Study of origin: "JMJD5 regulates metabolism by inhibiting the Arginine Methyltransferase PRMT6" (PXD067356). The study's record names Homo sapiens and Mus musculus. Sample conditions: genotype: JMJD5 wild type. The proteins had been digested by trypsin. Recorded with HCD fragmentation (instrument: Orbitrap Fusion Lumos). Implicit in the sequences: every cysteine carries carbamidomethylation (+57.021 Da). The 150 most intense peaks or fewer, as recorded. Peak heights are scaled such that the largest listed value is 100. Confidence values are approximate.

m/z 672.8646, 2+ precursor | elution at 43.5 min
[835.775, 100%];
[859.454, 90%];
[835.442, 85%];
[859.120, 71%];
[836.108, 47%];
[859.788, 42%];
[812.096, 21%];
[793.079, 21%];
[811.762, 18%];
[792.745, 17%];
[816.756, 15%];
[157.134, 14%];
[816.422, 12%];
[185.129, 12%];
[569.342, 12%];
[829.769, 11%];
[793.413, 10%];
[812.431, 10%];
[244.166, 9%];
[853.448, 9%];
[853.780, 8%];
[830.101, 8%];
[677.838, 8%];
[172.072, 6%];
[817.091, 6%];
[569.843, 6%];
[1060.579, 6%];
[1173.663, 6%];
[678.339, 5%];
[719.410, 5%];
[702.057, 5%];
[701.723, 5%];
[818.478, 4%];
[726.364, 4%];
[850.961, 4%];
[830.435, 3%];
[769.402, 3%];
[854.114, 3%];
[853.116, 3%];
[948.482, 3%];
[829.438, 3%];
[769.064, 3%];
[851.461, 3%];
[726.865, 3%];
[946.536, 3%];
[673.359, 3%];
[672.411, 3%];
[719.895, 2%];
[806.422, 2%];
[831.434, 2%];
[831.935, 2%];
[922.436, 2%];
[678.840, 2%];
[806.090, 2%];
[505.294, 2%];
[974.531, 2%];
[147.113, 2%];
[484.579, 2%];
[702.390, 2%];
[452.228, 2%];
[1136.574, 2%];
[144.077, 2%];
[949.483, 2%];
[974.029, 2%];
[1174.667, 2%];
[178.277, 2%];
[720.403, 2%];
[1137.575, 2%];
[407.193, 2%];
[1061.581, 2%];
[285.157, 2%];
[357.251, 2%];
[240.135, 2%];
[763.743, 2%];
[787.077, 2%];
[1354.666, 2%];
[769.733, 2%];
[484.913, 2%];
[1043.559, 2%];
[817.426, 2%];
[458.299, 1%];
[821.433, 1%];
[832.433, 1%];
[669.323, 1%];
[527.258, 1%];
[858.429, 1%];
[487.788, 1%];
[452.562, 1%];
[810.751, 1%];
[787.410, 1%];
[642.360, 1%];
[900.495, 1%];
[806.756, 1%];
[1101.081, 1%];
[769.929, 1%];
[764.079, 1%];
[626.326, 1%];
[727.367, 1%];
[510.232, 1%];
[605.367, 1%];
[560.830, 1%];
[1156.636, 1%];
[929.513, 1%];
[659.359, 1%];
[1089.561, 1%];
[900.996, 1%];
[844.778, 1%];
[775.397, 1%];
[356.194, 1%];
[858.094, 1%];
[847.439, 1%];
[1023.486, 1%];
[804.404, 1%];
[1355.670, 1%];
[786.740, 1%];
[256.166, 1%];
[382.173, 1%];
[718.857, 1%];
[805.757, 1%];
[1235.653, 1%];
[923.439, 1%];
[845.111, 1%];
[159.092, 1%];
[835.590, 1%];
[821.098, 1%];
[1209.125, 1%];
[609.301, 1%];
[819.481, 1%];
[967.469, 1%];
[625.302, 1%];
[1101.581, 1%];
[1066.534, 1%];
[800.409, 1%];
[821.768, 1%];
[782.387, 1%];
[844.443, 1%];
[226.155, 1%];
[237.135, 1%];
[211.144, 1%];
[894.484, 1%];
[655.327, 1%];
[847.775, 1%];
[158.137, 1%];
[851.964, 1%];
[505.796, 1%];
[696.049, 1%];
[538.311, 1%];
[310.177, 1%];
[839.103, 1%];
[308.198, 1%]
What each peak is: 147.113 y(1) +K, 244.166 y(2) +P, 357.251 y(3) +L, 458.299 y(4) +T, 605.367 y(5) +F, 719.410 y(6) +N, 818.478 y(7) +V, 946.536 y(8) +Q, 1060.579 y(9) +N, 1173.663 y(10) +L, 172.072 b(1) +[Carbamyl]-Q, 285.157 b(2) +L, 527.258 b(4) +NQ, 626.326 b(5) +V, 226.155 y(2)-H2O, 702.390 y(6)-NH3, 929.513 y(8)-NH3, 1043.559 y(9)-NH3, 1156.636 y(10)-NH3, 382.173 b(3)-NH3, 510.232 b(4)-NH3, 609.301 b(5)-NH3, 144.077 a(1), 819.481 y(7)+i, 1061.581 y(9)+i, 1174.667 y(10)+i
Candidate: [Carbamyl]-QLNQVNFTLPK - 40%; else anything else - 60%